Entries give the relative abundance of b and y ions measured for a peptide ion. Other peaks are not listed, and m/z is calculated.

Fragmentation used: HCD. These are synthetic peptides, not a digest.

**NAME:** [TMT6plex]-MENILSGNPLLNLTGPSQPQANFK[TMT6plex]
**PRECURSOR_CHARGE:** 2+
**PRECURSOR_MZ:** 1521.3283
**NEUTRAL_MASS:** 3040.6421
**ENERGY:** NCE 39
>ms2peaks
361.211[13] b1
376.276[26] y1
490.253[20] b2
523.344[24] y2
604.296[59] b3
637.387[25] y3
708.424[26] y4
717.380[54] b4
830.464[42] b5
836.483[5] y5
917.496[25] b6
933.536[100] y6
974.518[18] b7
1061.594[11] y7
1088.561[65] b8
1185.614[6] b9
1245.679[14] y9
1298.698[14] b10
1302.700[24] y10
1403.748[13] y11
1411.782[8] b11
1525.825[4] b12

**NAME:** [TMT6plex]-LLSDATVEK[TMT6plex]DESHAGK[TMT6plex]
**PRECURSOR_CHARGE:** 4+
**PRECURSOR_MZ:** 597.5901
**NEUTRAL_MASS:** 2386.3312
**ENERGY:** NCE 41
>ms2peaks
321.200[19] y4++
343.254[25] b1
364.716[4] y5++
376.276[15] y1
429.238[1] y6++
433.297[79] y2
456.338[15] b2
504.334[100] y3
543.370[8] b3
577.321[2] y12+++
641.393[12] y4
658.397[60] b4
665.380[7] y8++
671.362[2] b15+++
682.369[1] y15+++
708.429[5] b9++
728.425[8] y5
729.434[30] b5
729.901[10] y9++
765.943[29] b10++
779.435[7] y10++
829.959[6] y11++
830.482[47] b6
857.468[4] y6
865.478[13] y12++
873.980[15] b12++
929.551[5] b7
966.507[2] y14++
972.495[4] y7
1058.593[5] b8

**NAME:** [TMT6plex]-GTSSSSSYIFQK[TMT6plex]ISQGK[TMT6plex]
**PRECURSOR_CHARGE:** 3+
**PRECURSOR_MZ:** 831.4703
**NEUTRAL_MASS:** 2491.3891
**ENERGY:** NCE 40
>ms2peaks
287.192[24] b1
376.276[47] y1
388.239[21] b2
433.297[58] y2
475.271[21] b3
559.869[13] y6++
561.356[29] y3
562.303[19] b4
623.898[12] y7++
648.388[100] y4
649.335[15] b5
697.432[17] y8++
736.367[26] b6
753.974[7] y9++
761.472[56] y5
823.399[69] b7
835.506[5] y10++
866.470[44] b12++
879.022[4] y11++
922.538[6] y12++
923.012[14] b13++
966.054[5] y13++
966.528[10] b14++
986.463[79] b8
1009.570[3] y14++
1030.557[9] b15++
1053.086[5] y15++
1059.068[3] b16++
1099.547[50] b9
1103.610[4] y16++
1118.730[17] y6
1374.674[19] b11
1393.857[15] y8
1506.941[7] y9

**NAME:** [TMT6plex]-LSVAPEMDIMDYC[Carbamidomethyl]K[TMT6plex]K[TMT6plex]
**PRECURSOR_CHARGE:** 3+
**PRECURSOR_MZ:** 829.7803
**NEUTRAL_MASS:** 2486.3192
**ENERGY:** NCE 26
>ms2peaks
343.254[23] b1
367.270[3] y2++
376.276[10] y1
430.286[9] b2
447.286[3] y3++
528.817[100] y4++
586.331[8] y5++
600.392[37] b4
651.851[8] y6++
708.393[59] y7++
733.534[3] y2
765.907[5] y8++
826.487[8] b6
831.427[11] y9++
893.564[6] y3
944.475[57] y11++
957.528[3] b7
979.993[30] y12++
1029.527[9] y13++
1056.533[8] b14++
1072.555[32] b8
1073.043[39] y14++
1171.655[6] y5
1185.639[4] b9
1302.695[4] y6
1431.706[23] b11

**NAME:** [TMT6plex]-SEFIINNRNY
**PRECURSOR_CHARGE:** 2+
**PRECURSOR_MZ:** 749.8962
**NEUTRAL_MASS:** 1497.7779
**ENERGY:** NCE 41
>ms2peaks
182.081[2] y1
296.124[2] y2
317.202[16] b1
446.245[57] b2
452.225[6] y3
566.268[7] y4
593.313[100] b3
602.338[6] b8++
680.311[8] y5
706.397[81] b4
793.395[9] y6
819.481[24] b5
906.479[8] y7
933.524[13] b6
1047.567[9] b7
1053.548[14] y8
1182.590[8] y9

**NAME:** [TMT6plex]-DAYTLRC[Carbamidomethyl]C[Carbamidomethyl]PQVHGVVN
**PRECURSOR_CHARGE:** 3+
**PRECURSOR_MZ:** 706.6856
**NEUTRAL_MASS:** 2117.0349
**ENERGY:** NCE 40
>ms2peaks
133.061[17] y1
232.129[5] y2
345.197[46] b1
416.234[12] b2
475.269[7] b6++
525.278[2] y5
555.284[6] b7++
579.298[12] b3
624.346[1] y6
635.299[42] b8++
680.345[8] b4
683.826[7] b9++
747.855[100] b10++
793.429[3] b5
797.389[31] b11++
894.430[1] b13++
949.530[2] b6

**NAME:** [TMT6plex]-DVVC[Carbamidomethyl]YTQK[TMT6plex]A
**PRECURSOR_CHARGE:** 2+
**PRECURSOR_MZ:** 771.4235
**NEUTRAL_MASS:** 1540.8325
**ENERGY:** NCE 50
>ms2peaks
345.197[100] b1
444.266[27] b2
447.313[4] y2
543.334[10] b3
575.371[1] y3
703.365[5] b4

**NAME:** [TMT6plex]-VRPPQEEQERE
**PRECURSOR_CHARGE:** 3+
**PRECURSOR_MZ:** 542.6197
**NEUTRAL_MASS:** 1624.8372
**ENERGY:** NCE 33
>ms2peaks
148.060[17] y1
243.174[11] b2++
304.162[35] y2
329.239[14] b1
340.226[13] b4++
404.256[15] b5++
468.777[31] b6++
522.733[7] y8++
533.298[66] b7++
561.263[39] y4
571.260[31] y9++
597.327[76] b8++
649.310[12] y10++
661.849[100] b9++
690.305[39] y5
819.348[36] y6
947.406[8] y7

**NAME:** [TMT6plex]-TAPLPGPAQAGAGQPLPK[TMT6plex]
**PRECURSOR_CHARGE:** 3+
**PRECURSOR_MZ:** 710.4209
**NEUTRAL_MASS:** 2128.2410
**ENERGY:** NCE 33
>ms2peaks
237.168[4] y2++
331.218[2] b1
342.236[2] y4++
376.276[12] y1
402.255[5] b2
473.328[51] y2
499.308[3] b3
586.413[3] y3
612.392[52] b4
683.465[43] y4
710.909[100] y13++
759.435[1] y14++
766.466[14] b6
868.545[5] y6
934.556[5] b8
996.604[3] y8
1062.615[4] b9
1067.641[2] y9
1133.652[2] b10
1190.673[2] b11

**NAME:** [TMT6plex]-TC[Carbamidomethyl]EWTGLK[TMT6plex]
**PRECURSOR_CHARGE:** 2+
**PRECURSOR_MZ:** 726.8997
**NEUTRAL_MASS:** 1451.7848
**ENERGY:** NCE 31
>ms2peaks
331.218[56] b1
376.276[99] y1
489.360[26] y2
491.249[28] b2
546.381[76] y3
620.291[100] b3
647.429[78] y4
806.370[50] b4
833.508[90] y5
907.418[52] b5
962.551[26] y6
964.440[37] b6
1077.524[56] b7
1122.582[70] y7

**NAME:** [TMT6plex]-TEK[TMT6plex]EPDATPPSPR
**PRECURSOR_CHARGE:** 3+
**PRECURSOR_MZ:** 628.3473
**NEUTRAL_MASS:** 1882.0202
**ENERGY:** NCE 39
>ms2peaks
175.119[18] y1
272.172[15] y2
277.158[6] y5++
331.218[10] b1
359.204[2] y3
409.263[11] b3++
456.257[9] y4
473.784[54] b4++
522.310[4] b5++
553.309[39] y5
579.824[100] b6++
615.343[24] b7++
654.357[6] y6
665.866[25] b8++
712.391[3] y11++
714.393[3] b9++
725.394[42] y7
776.912[3] y12++
806.435[3] b11++
840.421[3] y8
854.962[8] b12++
937.474[15] y9
946.561[2] b4
1066.516[2] y10
1158.641[1] b6

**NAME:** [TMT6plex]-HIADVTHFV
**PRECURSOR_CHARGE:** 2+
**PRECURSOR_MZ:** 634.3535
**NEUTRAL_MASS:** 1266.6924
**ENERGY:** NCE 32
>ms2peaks
265.155[18] y2
333.692[8] b4++
367.229[12] b1
383.226[8] b5++
402.214[31] y3
433.750[18] b6++
480.313[5] b2
502.280[100] b7++
503.261[7] y4
551.350[6] b3
575.814[29] b8++
602.330[8] y5
666.377[45] b4
765.446[32] b5
866.493[100] b6
1003.552[6] b7

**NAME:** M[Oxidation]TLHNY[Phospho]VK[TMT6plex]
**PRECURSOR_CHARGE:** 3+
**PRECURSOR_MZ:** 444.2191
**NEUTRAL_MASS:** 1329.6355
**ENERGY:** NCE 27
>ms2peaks
238.176[2] y2++
249.090[3] b2
307.142[3] b5++
376.276[100] y1
416.712[6] y4++
428.657[11] b6++
475.344[28] y2
485.241[26] y5++
541.784[48] y6++
592.307[18] y7++
718.374[5] y3
832.417[6] y4
856.306[7] b6